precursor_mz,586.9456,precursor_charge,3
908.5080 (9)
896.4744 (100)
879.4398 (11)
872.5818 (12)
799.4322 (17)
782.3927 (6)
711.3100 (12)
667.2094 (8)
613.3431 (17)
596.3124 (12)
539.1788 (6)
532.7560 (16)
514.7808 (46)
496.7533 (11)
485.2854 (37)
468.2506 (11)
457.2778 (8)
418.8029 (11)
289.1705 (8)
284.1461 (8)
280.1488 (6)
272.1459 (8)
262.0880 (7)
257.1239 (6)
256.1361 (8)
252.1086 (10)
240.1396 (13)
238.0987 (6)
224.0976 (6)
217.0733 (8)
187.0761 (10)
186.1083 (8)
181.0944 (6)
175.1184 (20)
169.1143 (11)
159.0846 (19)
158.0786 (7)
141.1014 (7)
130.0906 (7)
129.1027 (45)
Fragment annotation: 175.1184 [y1], 485.2854 [y4], 613.3431 [y5], 799.4322 [y6], 896.4744 [y7], 186.1083 [y3-NH3++], 468.2506 [y4-NH3], 596.3124 [y5-NH3], 782.3927 [y6-NH3], 879.4398 [y7-NH3], 262.0880 [internal-M(+15.99)N]
Match: DAM(+15.99)NASEKPWQPVNR
Match confidence: fairly confident, 90%
Precursor mass error: -0.3 ppm; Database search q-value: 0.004; Organism: Corynebacterium glutamicum

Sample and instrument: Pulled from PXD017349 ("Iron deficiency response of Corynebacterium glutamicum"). Source organism: Corynebacterium glutamicum ATCC 13032. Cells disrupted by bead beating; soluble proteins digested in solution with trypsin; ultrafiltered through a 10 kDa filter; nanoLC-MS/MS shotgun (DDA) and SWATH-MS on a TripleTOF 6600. Sample details: strain: ATCC 13032; genotype: wild type; material: cells; medium: glucose minimal medium; time: late exponential phase; treatment: regular iron; dose: 36 µM iron. Protease: trypsin. The peptides were measured on TripleTOF 6600.